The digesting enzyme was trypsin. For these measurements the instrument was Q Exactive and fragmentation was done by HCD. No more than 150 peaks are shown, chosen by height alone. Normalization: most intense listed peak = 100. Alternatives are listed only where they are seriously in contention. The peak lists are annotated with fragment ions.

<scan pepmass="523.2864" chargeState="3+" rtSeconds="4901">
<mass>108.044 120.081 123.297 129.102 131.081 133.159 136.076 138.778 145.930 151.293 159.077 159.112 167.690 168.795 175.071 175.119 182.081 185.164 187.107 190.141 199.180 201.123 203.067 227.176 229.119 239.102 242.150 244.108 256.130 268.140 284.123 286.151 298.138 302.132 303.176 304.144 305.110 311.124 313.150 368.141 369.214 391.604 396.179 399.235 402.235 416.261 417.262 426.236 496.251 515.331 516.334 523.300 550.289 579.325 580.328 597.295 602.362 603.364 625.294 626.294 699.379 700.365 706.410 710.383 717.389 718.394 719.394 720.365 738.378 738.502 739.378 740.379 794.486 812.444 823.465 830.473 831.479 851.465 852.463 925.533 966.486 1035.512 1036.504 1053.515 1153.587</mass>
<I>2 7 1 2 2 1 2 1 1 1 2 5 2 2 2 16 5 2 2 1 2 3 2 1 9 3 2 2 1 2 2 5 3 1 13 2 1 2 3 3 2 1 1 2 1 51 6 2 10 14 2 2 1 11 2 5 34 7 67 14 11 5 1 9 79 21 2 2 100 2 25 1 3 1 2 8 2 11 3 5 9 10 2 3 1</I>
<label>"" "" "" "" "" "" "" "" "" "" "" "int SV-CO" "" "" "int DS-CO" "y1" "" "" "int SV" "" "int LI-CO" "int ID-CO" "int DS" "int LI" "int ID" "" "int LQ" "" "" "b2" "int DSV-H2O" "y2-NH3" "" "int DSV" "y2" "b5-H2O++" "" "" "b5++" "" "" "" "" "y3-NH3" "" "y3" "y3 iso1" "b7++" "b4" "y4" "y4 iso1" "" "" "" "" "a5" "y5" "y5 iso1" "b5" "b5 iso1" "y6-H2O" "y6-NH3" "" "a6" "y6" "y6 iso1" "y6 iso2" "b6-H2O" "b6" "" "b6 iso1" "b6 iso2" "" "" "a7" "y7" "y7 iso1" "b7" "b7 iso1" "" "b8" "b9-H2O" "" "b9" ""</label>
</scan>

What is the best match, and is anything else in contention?
[Gln->pyro-Glu]-QRIDELIDSVLQR (0.99)

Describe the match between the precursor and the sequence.
Theory gives m/z 523.2861; the error is then +0.5 ppm.

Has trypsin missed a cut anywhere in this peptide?
Missed sites: 1, after R2.

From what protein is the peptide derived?
K Homology domain-containing protein (PSYICH_LOCUS3491, A0A9P0CEI0), residues 388 to 400.

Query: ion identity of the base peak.
m/z 738.378 = b6; the first 6 residues (QRIDEL), charge 1+.